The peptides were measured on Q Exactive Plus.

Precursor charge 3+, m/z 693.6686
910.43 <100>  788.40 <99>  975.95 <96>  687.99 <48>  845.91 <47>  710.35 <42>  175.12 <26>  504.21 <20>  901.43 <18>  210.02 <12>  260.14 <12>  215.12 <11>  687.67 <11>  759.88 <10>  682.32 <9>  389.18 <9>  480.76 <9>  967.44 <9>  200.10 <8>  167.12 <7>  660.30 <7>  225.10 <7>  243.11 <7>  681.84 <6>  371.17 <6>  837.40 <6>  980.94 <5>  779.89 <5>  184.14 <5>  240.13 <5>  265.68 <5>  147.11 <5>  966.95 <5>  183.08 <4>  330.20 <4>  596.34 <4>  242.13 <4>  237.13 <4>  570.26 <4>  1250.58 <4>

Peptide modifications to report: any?
Yes: carbamidomethylation on C8.

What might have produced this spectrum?
* KMEDGVGC(+57.02)LETAEEAKRR (0.99)

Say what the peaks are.
175.12 = y1, 242.13 = b2-H2O, 243.11 = b2-NH3, 260.14 = b2, 265.68 = y4²⁺, 330.20 = y5²⁺, 371.17 = b3-H2O, 389.18 = b3, 480.76 = y8²⁺, 504.21 = b4, 660.30 = b6, 681.84 = y11²⁺, 687.67 = p-H2O³⁺, 687.99 = p-NH3³⁺, 710.35 = y12²⁺, 759.88 = y13²⁺, 779.89 = y14-NH3²⁺, 788.40 = y14²⁺, 837.40 = y15-NH3²⁺, 845.91 = y15²⁺, 901.43 = y16-H2O²⁺, 910.43 = y16²⁺, 966.95 = y17-H2O²⁺, 967.44 = y17-NH3²⁺, 975.95 = y17²⁺

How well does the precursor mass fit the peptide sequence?
Theoretical m/z = 693.6701, thus error = -2.2 ppm.